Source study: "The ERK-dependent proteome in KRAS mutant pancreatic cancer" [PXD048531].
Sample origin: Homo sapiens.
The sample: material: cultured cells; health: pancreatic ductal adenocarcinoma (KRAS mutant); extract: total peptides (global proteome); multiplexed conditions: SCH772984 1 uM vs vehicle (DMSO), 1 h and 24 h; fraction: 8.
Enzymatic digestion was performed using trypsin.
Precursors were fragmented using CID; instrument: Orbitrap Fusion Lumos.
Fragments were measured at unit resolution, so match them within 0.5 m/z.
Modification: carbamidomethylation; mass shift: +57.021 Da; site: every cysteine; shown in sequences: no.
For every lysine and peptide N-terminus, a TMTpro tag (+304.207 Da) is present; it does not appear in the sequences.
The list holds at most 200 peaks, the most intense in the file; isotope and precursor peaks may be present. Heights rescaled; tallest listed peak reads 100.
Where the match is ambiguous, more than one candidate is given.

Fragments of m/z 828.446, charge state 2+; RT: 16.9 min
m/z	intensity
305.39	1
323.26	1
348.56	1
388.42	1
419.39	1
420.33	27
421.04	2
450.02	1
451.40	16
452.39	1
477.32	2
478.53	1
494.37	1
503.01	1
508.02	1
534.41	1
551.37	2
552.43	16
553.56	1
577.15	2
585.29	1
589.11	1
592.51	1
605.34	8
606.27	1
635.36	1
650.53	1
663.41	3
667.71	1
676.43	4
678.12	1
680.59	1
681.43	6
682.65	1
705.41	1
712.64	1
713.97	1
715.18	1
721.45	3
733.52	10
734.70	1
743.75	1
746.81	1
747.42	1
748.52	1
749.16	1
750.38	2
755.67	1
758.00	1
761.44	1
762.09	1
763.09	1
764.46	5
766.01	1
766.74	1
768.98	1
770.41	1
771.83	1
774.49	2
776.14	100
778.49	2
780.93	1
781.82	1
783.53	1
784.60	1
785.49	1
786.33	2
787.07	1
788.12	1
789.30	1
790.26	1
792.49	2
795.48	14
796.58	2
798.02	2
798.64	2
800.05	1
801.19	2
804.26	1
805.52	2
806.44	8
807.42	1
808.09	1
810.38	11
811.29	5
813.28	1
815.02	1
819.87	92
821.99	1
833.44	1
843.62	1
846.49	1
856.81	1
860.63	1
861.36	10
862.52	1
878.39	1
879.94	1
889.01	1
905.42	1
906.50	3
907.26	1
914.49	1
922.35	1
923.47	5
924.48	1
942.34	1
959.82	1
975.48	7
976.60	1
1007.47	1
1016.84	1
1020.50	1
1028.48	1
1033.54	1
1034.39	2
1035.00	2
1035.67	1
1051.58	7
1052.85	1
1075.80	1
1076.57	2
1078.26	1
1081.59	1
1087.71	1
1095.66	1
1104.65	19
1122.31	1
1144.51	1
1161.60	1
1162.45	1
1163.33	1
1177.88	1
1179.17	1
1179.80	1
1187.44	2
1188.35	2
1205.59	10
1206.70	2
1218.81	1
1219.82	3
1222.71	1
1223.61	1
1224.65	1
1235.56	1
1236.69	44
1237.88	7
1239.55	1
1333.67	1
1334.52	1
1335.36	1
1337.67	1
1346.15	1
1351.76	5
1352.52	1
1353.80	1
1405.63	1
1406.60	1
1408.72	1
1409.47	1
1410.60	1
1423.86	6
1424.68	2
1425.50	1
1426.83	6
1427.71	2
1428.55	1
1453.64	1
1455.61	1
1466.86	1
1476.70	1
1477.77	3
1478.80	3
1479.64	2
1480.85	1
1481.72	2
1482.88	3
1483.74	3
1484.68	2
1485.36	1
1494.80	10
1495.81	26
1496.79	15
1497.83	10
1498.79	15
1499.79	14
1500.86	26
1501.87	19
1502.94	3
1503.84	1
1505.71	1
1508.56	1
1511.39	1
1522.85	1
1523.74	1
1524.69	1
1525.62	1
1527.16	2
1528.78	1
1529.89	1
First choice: DGQQQNETK - very strong, 99%
Modifications: only the fixed ones
Calculated monoisotopic mass: 1654.8772 Da
Cleavages seen: 8 of 8
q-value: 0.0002
From protein: MAP7 domain-containing protein 3 (MAP7D3, Q8IWC1)
Order not shown by the fragments: none
Interpreted peaks: 420.33 -> b1, 451.40 -> y1, 452.39 -> y1 isotope, 477.32 -> b2, 552.43 -> y2, 553.56 -> y2 isotope, 605.34 -> b3, 606.27 -> b3 isotope, 663.41 -> y3-H2O, 681.43 -> y3, 733.52 -> b4, 734.70 -> b4 isotope, 795.48 -> y4, 796.58 -> y4 isotope, 819.87 -> p-H2O(2+), 861.36 -> b5, 862.52 -> b5 isotope, 906.50 -> y5-NH3, 923.47 -> y5, 924.48 -> y5 isotope, 975.48 -> b6, 976.60 -> b6 isotope, 1051.58 -> y6, 1104.65 -> b7, 1205.59 -> b8, 1206.70 -> b8 isotope, 1236.69 -> y8, 1237.88 -> y8 isotope